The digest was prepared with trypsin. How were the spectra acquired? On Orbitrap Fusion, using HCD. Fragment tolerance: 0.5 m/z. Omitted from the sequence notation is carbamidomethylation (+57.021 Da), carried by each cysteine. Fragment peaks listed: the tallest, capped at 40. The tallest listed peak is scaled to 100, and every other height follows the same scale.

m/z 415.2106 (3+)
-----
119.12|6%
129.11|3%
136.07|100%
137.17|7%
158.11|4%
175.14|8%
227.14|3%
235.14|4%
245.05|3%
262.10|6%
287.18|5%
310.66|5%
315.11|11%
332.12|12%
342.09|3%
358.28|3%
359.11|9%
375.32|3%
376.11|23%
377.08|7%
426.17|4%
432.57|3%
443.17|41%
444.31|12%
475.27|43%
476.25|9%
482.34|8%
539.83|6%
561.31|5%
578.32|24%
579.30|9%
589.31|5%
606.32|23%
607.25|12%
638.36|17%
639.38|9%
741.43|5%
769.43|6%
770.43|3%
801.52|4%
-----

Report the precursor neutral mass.
Taking the proton mass 1.00728 off the m/z and then multiplying by 3 gives 1242.610 Da.

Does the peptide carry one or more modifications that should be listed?
No modifications to list.

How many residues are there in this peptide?
Number of residues: 10.

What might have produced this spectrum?
RSAQYYVNSR
Conf.: 99%
Other contenders: none close

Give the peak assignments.
a1 = 129.11; Y immonium = 136.07; y1 = 175.14; b2-NH3 = 227.14; y2-NH3 = 245.05; y2 = 262.10; a3 = 287.18; b3 = 315.11; y3-H2O = 358.28; y3-NH3 = 359.11; y3 = 376.11; y3 iso1 = 377.08; b4 = 443.17; b4 iso1 = 444.31; y4 = 475.27; y4 iso1 = 476.25; b5-NH3 = 589.31; b5 = 606.32; b5 iso1 = 607.25; y5 = 638.36; y5 iso1 = 639.38; b6 = 769.43; b6 iso1 = 770.43; y6 = 801.52

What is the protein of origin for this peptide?
Small ribosomal subunit protein uS2 (rpsB, A9W4G3), residues 87 to 96.